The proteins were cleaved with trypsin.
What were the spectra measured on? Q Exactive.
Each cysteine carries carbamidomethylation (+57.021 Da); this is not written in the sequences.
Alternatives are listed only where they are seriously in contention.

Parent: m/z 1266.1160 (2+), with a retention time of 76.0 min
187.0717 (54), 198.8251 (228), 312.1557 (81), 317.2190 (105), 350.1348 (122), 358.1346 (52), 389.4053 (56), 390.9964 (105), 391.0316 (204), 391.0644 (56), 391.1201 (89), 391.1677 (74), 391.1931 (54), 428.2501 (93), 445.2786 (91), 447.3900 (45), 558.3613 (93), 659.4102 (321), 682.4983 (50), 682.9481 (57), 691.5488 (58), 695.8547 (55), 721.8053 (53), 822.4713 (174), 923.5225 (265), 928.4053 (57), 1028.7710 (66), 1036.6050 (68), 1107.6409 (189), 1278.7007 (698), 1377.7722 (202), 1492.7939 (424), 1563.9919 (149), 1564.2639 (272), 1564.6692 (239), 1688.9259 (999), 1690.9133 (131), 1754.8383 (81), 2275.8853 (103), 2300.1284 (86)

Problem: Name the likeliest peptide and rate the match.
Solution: GEYFSDGSPVDVGNALTYTIQGLK
ID confidence: firm, 99%

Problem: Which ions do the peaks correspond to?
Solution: b2+ = 187.07, int. PVD = 312.16, y3+ = 317.22, b3+ = 350.13, y4-NH3+ = 428.25, y4+ = 445.28, y5+ = 558.36, y6+ = 659.41, y7+ = 822.47, y8+ = 923.52, y9+ = 1036.61, y10+ = 1107.64, y12+ = 1278.70, y13+ = 1377.77, y14+ = 1492.79, y16+ = 1688.93